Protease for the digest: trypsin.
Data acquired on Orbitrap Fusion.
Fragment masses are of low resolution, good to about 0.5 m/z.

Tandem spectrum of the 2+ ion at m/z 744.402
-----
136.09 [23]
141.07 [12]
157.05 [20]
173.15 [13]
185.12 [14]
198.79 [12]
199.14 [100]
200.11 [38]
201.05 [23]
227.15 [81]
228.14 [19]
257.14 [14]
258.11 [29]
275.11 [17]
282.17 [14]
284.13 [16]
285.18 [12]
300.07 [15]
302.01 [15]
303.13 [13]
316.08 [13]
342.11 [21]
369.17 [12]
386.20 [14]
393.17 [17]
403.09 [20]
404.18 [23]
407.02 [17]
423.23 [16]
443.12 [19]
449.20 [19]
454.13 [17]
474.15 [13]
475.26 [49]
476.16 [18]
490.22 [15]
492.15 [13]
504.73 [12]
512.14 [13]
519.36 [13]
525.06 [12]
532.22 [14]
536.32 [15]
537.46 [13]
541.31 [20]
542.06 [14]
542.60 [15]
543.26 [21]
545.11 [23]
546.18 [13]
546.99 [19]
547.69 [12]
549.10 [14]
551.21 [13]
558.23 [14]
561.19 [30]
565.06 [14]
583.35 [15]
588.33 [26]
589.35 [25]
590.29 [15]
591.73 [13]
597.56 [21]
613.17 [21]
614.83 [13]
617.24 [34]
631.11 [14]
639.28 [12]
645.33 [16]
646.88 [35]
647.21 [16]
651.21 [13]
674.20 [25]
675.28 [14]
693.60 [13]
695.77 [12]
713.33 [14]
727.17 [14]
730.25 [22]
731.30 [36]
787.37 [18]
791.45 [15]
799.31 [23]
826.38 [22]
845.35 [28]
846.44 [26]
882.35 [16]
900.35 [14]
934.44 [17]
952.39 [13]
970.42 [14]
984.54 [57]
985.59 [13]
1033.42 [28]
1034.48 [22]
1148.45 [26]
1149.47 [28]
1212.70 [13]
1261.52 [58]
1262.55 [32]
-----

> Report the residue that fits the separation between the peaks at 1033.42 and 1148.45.
gap=115.03; residue=aspartate (D); residue mass=115.03

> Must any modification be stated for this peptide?
None to report.

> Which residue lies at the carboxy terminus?
Lysine (K)

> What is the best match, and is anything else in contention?
IILDSTDAALAEQK
Posterior probability: 99%
Alternative assignments: none in contention

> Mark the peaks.
199.14,a2+
227.15,b2+
1261.52,y12+
475.26,y4+
1262.55,y12+ isotope
258.11,y2-NH3+
845.35,y8+
1033.42,y10+
588.33,y5+
1148.45,y11+
404.18,y3+
1034.48,y10+ isotope
476.16,y4+ isotope
275.11,y2+
423.23,y8++
386.20,y3-H2O+
713.33,y7-NH3+
900.35,b9+
257.14,y2-H2O+

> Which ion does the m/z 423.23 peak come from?
That peak, m/z 423.23, is y8++: the last 8 residues (DAALAEQK), charge 2+.

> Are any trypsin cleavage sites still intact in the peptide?
No, none.